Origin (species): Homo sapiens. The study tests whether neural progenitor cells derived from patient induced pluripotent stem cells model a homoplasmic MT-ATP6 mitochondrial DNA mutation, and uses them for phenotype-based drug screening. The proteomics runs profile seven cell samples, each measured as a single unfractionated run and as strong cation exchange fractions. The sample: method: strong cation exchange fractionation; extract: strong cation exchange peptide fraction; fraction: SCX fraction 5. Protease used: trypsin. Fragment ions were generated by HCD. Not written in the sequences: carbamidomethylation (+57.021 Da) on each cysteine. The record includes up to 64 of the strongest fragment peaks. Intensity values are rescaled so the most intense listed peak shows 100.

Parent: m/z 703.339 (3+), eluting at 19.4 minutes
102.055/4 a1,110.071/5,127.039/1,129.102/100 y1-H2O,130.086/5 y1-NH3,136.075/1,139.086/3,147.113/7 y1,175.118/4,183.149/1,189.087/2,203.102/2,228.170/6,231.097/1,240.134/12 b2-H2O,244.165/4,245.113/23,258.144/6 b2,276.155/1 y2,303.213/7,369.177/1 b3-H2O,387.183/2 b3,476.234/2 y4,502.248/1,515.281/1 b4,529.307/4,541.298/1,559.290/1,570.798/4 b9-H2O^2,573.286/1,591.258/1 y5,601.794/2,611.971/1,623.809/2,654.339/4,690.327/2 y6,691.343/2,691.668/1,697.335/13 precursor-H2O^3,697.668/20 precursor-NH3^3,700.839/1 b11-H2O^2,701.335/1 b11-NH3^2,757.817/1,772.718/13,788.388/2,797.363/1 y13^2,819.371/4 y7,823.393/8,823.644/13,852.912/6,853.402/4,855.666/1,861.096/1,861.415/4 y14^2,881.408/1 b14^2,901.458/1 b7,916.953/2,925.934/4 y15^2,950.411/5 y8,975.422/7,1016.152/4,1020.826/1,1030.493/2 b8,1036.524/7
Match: EKEKKEEEKMEVDEAEK [confident]
Modifications: none
Elemental formula: C87H146N22O36S
Theoretical neutral mass: 2106.9991 Da
Intensity explained: 58%
Bond coverage: 13 of 16
Organism: Homo sapiens
Observed mass: 2106.995 Da
Order not fixed by the main ion series: E1-K2, K5-E7